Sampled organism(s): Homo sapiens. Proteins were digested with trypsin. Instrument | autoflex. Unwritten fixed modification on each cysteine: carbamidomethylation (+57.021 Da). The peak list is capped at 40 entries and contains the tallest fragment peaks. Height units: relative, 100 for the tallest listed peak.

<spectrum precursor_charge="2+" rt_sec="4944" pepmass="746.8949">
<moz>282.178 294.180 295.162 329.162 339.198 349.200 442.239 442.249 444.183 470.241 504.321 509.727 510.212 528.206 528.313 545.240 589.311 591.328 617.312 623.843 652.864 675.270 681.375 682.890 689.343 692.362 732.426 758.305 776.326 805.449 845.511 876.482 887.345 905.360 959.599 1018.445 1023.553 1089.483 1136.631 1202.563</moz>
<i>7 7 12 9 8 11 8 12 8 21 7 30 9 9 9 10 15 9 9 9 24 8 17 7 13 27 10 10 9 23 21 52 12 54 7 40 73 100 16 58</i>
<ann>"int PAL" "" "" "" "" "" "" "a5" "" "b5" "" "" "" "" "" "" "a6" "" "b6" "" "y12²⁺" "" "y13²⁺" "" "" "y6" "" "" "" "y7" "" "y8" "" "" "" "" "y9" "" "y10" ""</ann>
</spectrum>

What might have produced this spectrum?
MGPALFAITIEAMK (confidence 0.99)

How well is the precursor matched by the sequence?
m/z calculated: 746.8987. Resulting error: -5.2 ppm.

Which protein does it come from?
Importin subunit beta-1 (KPNB1, Q14974), residues 256 to 269.

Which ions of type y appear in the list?
y6, y7, y8, y9, y10, y12 and y13.

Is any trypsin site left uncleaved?
Count: 0.